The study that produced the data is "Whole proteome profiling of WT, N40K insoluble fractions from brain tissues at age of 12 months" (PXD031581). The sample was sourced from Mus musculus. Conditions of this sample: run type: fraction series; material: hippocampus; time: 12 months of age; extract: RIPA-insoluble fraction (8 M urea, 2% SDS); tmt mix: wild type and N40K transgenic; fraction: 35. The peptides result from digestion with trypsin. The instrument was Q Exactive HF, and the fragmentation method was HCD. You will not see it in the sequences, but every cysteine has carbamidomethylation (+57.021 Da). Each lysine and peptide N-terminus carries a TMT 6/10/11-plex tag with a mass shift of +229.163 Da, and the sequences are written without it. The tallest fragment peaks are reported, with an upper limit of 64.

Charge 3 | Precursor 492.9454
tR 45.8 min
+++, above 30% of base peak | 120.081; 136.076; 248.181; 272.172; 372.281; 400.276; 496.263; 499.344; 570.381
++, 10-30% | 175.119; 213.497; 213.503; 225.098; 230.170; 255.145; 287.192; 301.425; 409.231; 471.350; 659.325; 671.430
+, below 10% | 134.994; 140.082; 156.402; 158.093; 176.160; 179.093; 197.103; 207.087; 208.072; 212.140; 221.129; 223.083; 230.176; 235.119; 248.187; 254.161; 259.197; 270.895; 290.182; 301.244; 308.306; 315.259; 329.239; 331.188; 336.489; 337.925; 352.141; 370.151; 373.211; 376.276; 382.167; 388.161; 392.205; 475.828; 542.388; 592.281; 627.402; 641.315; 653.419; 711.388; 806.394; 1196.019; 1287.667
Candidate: GIVATFYSHPR
Est. probability: 99%
Precursor error: +3.8 ppm; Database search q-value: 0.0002; Source protein: Phosphatidylinositol-glycan-specific phospholipase D (Gpld1, O70362); Residues: 540-550; Observed mass: 1475.814 Da
Peak annotations: F immonium (120.081), Y immonium (136.076), y1-NH3 (158.093), y1 (175.119), internal SH-CO (197.103), internal SH-H2O (207.087), internal SH (225.098), intact tag (230.170), internal HP (235.119), y2-H2O (254.161), y2-NH3 (255.145), a1 (259.197), y2 (272.172), b1 (287.192), internal YSH-H2O (370.151), a2 (372.281), internal YSH (388.161), y3-NH3 (392.205), b2 (400.276), y3 (409.231), a3 (471.350), y4 (496.263), b3 (499.344), a4 (542.388), b4 (570.381), y5-H2O (641.315), b5-H2O (653.419), y5 (659.325), b5 (671.430), y6 (806.394)